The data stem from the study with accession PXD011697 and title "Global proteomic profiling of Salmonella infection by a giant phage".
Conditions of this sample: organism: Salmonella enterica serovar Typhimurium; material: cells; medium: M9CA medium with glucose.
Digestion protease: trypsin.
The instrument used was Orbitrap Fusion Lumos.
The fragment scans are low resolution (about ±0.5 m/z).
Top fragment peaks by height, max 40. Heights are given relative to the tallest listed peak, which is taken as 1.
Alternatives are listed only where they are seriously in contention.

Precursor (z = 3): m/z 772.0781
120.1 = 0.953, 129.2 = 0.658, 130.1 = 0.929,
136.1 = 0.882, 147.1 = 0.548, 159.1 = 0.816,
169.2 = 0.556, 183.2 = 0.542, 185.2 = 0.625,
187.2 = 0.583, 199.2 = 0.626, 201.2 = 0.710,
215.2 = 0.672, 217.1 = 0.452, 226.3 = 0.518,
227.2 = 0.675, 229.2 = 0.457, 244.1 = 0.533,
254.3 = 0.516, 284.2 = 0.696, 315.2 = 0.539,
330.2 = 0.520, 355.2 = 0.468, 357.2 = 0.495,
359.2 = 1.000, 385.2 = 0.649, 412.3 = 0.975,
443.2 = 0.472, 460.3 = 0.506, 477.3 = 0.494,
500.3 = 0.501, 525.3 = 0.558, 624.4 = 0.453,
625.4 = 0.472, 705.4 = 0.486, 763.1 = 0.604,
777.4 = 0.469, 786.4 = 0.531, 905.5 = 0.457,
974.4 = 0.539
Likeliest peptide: VGTYEELIPQADLVVNLTPDK
How sure: high, 90%
Alternative assignments: none
Chemical formula: C104H168N24O35 | Theoretical neutral mass: 2313.2104 Da | Error: +0.9 ppm | Matched intensity: 21% | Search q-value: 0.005 | Neutral mass: 2313.212 Da
Interpreted peaks: 147.1 (y1), 359.2 (y3), 460.3 (y4), 786.4 (y7), 705.4 (y13 2+), 905.5 (b8), 129.2 (a2 or y1-H2O), 136.1 (imm(Y))